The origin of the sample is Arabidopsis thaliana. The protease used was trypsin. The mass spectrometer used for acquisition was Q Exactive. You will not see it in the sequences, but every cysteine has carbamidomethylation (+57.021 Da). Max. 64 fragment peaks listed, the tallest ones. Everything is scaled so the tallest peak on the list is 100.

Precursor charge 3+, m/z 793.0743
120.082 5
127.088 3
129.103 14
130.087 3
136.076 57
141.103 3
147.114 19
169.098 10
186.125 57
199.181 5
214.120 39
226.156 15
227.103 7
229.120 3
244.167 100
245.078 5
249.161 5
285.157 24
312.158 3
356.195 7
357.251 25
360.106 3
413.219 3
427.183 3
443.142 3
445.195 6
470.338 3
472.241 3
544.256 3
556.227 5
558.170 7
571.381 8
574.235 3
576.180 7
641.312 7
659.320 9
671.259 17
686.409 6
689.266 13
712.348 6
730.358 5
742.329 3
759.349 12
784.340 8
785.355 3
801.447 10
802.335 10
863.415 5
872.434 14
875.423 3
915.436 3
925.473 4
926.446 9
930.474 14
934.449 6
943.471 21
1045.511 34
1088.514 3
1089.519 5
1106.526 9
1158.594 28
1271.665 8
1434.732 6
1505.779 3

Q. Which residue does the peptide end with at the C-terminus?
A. It is lysine (K).

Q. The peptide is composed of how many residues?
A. It has 23 residues.

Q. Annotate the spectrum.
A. y1 +K (147.114), y2 +P (244.167), y3 +L (357.251), y4 +L (470.338), y5 +T (571.381), y6 +D (686.409), y7 +D (801.447), y8 +E (930.474), y9 +D (1045.511), y10 +L (1158.594), y11 +L (1271.665), y12 +Y (1434.732), y13 +A (1505.779), b2 +NV (214.120), b3 +A (285.157), b4 +A (356.195), b5 +G (413.219), b6 +M (544.256), b9 +TGG (759.349), b10 +L (872.434), b11 +A (943.471), b12 +Y (1106.526), y1-H2O (129.103), y1-NH3 (130.087), y2-H2O (226.156), b9-NH3 (742.329), b11-H2O (925.473), b11-NH3 (926.446), b12-H2O (1088.514), b12-NH3 (1089.519), a2 (186.125), internal LD (229.120), internal DE (245.078), internal DED (360.106), internal DDTL (445.195), immonium Y (136.076)

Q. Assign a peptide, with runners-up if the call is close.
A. NVAAGMTGGLAYLLDEDDTLLPK
Confidence: 0.99